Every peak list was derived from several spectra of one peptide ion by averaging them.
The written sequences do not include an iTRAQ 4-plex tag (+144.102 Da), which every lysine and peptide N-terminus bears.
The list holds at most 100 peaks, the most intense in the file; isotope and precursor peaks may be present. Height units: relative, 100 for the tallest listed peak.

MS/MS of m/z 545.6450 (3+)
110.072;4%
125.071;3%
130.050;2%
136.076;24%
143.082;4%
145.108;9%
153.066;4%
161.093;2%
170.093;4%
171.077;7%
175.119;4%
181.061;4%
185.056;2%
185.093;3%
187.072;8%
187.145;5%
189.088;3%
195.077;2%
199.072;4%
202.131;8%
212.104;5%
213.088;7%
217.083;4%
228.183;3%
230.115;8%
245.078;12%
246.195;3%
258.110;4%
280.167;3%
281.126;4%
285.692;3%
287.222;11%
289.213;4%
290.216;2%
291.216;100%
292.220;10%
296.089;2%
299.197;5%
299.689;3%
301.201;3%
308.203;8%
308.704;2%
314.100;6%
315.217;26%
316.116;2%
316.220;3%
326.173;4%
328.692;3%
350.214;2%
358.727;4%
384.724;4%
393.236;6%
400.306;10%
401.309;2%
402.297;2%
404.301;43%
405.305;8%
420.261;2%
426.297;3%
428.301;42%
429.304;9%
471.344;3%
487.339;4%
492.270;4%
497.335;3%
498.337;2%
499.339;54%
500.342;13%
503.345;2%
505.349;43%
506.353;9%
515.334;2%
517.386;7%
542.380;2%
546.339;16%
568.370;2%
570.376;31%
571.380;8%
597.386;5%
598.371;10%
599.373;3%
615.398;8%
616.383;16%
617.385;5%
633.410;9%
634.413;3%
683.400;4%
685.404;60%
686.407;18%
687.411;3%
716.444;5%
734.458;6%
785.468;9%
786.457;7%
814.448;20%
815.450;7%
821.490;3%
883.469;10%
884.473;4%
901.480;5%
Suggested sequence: GILAADESTQTIK (confidence 99%)
Molecular formula: C65[13C]6H123N17[15N]2O24
Stretches of unproven order: none
Fragment annotation: {"291.216": "y1", "685.404": "b6", "499.339": "b4", "404.301": "y2", "505.349": "y3", "428.301": "b3", "570.376": "b5", "315.217": "b2", "814.448": "b7", "686.407": "b6 13C", "616.383": "y4-NH3", "500.342": "b4 13C", "245.078": "internal DE", "287.222": "a2", "292.220": "y1 13C", "883.469": "b8-H2O", "400.306": "a3", "633.410": "y4", "506.353": "y3 13C", "145.108": "tag ion", "429.304": "b3 13C", "571.380": "b5 13C", "308.203": "y4-H2O++", "230.115": "internal TQ", "187.072": "internal AD", "202.131": "b1", "405.305": "y2 13C", "615.398": "y4-H2O", "171.077": "internal ST-H2O", "815.450": "b7 13C", "786.457": "a7", "734.458": "y5", "716.444": "y5-H2O", "212.104": "internal TQ-H2O", "901.480": "b8", "617.385": "y4-NH3 13C", "487.339": "y3-H2O", "199.072": "internal ES-H2O", "217.083": "internal ES", "884.473": "b8-H2O 13C", "143.082": "internal AA", "258.110": "internal AAD", "358.727": "y5-H2O++", "189.088": "internal ST", "821.490": "y6", "316.220": "b2 13C", "687.411": "b6 13C2", "471.344": "a4", "634.413": "y4 13C", "308.704": "y4-H2O++ 13C", "161.093": "internal ST-CO", "316.116": "internal ADE", "542.380": "a5", "401.309": "a3 13C"}

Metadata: organism=Plasmodium falciparum. Dissociation method: HCD.